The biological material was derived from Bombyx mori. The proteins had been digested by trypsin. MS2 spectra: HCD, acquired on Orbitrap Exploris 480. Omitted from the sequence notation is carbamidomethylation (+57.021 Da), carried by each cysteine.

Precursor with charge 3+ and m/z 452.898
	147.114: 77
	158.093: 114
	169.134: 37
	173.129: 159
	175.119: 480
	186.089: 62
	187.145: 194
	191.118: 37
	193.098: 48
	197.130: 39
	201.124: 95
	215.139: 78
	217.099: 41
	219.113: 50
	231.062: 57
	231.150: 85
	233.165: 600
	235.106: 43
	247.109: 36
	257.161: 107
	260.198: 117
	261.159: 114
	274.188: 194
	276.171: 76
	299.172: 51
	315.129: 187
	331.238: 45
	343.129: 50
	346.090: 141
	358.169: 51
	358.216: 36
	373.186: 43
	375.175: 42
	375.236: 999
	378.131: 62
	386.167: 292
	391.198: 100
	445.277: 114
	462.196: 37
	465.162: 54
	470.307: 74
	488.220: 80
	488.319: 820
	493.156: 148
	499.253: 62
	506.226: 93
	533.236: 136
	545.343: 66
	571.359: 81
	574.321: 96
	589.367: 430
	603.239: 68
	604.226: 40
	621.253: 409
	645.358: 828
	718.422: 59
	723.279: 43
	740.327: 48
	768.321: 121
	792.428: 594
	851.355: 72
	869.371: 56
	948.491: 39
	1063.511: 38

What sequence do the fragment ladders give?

Precursor record: m/z 452.898 | charge 3+ | neutral mass 1355.672 Da.

From a start of water plus a proton (19.018), the y ions read from the C-terminal end:
y1 175.119: +156.101 = R
y2 274.188: +99.069 = V
y3 375.236: +101.048 = T
y4 488.319: +113.083 = L/I
y5 589.367: +101.048 = T
Gap between the last y ion and the whole peptide (MH+): 767.31 = unidentified residues

In the b series, reading runs from the N-terminus and begins at a proton (1.007):
b2 276.171: +275.164 = a mass that would fit F + K
b3 391.198: +115.027 = maybe D
b4 506.226: +115.028 = D
b5 621.253: +115.027 = D
b6 768.321: +147.068 = F
b7 869.371: +101.050 = T

These steps get as far as <gap 275.164><gap 115.027>DDFTLTVR, leaving the gaps open. Any L could be I.

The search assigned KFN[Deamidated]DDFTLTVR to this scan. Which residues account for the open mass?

275.164 Da is KF, whose residues add up to 275.163.
115.027 Da is N[Deamidated], whose residues add up to 115.027.
Calculated mass 1355.672 Da; observed 1355.672 Da.

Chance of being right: 0.99
Marked peaks:
158.093,y1-NH3
173.129,int TV-CO
175.119,y1
187.145,int TL-CO
197.130,int TL-H2O
201.124,int TV
215.139,int TL
231.062,int N[Deamidated]D
257.161,y2-NH3
274.188,y2
276.171,b2
346.090,int N[Deamidated]DD
373.186,b3-H2O
375.236,y3
378.131,int FN[Deamidated]D
391.198,b3
470.307,y4-H2O
488.220,b4-H2O
488.319,y4
493.156,int FN[Deamidated]DD
506.226,b4
571.359,y5-H2O
589.367,y5
603.239,b5-H2O
604.226,b5-NH3
621.253,b5
718.422,y6-H2O
740.327,a6
768.321,b6
851.355,b7-H2O
869.371,b7
1063.511,y9-H2O